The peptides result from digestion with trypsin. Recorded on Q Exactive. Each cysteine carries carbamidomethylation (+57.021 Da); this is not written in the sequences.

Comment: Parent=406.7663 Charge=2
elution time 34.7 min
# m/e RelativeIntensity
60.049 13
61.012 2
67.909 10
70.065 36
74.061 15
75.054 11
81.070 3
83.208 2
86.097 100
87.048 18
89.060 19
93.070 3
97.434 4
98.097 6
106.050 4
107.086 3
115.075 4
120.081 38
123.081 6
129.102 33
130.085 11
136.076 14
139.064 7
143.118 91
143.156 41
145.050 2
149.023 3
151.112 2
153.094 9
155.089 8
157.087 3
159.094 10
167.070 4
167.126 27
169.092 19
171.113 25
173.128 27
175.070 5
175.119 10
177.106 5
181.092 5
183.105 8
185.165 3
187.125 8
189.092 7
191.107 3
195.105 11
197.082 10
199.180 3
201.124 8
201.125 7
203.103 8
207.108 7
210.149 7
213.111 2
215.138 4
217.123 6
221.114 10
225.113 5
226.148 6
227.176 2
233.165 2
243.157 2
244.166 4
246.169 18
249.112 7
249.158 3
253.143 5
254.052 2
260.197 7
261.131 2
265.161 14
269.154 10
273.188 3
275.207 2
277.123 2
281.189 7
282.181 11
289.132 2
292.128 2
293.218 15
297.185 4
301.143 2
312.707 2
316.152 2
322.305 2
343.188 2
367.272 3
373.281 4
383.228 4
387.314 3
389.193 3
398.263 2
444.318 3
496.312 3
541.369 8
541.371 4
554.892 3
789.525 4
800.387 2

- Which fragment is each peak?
  70.065 immonium P
74.061 immonium T
86.097 immonium L/I
129.102 y1-H2O
130.085 y1-NH3
143.118 a2
171.113 b2
244.166 a3
260.197 y2
282.181 PAL internal
312.707 y6-H2O++
373.281 y3
383.228 ITPA internal
444.318 y4
541.371 y5

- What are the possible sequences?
  GITPALIK (very strong)

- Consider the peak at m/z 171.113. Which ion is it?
  The m/z 171.113 peak is b2, meaning the first 2 residues (GI), charge 1+.

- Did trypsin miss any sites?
  Count: 0.